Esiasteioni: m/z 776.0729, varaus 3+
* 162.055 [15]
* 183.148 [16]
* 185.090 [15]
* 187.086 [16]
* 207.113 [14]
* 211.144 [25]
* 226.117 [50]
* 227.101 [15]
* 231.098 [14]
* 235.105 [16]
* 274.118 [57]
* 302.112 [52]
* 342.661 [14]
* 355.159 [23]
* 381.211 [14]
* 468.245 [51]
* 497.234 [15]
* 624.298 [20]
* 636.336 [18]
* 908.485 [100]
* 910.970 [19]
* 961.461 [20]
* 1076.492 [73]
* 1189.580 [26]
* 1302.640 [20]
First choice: IPAPQELFQIIDSHLQFSDK
Chance of being right: 0.90
Modifications: none
Molecular formula: C107H164N26O32
Calculated monoisotopic mass: 2325.2005 Da
Cleavages seen: 6 of 19
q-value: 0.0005
Species: Aedes aegypti
Precursor neutral mass: 2325.197 Da
Identified fragments:
183.148 a2
211.144 b2
355.159 internal PQE
468.245 internal PQEL
624.298 y5
636.336 b6
961.461 y8
1076.492 y9
1189.580 y10

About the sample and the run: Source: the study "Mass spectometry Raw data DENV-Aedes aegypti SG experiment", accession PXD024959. The study covers Aedes aegypti and Dengue virus. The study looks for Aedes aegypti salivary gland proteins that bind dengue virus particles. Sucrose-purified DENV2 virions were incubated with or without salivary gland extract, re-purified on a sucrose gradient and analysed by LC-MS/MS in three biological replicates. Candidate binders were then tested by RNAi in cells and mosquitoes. Enzyme used for proteolysis: trypsin.